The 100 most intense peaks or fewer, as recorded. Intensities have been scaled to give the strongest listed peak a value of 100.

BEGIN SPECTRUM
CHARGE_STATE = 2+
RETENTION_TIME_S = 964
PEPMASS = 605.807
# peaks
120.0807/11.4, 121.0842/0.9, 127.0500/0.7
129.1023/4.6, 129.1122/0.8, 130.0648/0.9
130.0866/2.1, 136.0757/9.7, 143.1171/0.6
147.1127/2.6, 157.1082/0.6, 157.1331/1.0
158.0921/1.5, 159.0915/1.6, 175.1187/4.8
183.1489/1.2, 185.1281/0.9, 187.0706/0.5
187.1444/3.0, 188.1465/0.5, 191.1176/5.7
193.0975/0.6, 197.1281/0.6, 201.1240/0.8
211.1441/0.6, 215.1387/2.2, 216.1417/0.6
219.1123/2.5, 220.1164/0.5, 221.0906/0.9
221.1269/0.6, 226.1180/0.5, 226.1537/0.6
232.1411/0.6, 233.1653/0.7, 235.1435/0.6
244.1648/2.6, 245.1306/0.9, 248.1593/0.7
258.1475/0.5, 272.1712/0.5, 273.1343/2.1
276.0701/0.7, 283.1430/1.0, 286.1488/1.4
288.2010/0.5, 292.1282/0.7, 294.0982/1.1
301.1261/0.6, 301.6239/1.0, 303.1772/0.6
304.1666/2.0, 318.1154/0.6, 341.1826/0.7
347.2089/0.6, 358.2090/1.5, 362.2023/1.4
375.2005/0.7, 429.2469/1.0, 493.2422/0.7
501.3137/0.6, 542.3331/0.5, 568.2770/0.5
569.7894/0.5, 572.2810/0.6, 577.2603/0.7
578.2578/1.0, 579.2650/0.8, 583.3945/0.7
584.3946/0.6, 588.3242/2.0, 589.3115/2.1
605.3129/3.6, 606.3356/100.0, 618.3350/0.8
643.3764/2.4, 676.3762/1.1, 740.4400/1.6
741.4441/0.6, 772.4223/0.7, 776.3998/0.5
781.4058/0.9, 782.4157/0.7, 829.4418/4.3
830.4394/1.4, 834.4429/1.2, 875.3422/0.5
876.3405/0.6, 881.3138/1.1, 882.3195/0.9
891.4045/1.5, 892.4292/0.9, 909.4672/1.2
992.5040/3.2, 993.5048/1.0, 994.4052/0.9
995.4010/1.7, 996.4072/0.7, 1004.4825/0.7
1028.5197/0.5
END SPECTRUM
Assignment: AFYGETIANPK
Confidence in the match: 0.99
PTMs: none
Chemical formula: C56H83N13O17
Intensity explained: 25%
Neutral mass: 1209.599 Da
Order taken from the database: A1-F2
Peaks accounted for:
imm(F) 120.0807
imm(Y) 136.0757
a(2) 191.1176
y(1)-H2O 129.1023
y(8) 829.4418
y(9) 992.5040
y(1) 147.1127
y(2) 244.1648
b(2) 219.1123
y(6) 643.3764
y(1)-NH3 130.0866
y(3) 358.2090
y(8) isotope 830.4394
y(9) isotope 993.5048
y(4) 429.2469
imm(F) isotope 121.0842
y(7) 772.4223
y(3)-NH3 341.1826
y(2)-H2O 226.1537
y(5) 542.3331
b(2) isotope 220.1164

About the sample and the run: Proteins were digested with trypsin. Instrument and fragmentation method: Q Exactive HF, HCD.